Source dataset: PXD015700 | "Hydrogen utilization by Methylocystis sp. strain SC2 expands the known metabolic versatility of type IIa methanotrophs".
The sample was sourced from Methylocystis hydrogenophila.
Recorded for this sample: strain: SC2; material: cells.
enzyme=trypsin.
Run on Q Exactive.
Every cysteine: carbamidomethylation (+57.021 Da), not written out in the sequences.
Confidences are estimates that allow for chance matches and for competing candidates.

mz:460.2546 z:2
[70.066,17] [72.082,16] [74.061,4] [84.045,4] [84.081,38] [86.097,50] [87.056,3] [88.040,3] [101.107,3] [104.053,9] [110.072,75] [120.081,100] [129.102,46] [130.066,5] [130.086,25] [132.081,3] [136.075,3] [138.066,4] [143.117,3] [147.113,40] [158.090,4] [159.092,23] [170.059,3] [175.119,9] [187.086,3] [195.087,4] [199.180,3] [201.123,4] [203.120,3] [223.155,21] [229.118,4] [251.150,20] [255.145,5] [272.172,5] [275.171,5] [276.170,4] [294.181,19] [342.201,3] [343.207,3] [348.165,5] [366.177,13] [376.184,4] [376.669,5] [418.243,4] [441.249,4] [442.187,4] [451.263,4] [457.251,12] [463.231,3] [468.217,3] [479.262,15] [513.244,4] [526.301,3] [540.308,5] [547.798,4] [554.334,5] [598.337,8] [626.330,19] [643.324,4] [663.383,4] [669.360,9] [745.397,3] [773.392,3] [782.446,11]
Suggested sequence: HLDLFFK (almost certain, 99%)
Modifications: none | Mass error: -1.8 ppm | Intensity explained: 74% | Bond coverage: 6 of 6 | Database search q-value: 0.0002 | Measured neutral mass: 918.495 Da | Residues the ladder does not order: none
Peak labels: imm F at 120.081, imm H at 110.072, imm L/I at 86.097, y1-18 at 129.102, y1 at 147.113, imm K-17 at 84.081, y1-17 at 130.086, a2 at 223.155, b2 at 251.150, b5 at 626.330, y2 at 294.181, b4 at 479.262, b3 at 366.177, y6 at 782.446, y5 at 669.360, a5 at 598.337, b3-18 at 348.165, y4 at 554.334, internal-LD-28 at 201.123, y3 at 441.249, internal-LD at 229.118, internal-DLF at 376.184, a4 at 451.263, y2-18 at 276.170, b6 at 773.392, imm K at 101.107, internal-LDL at 342.201, imm D at 88.040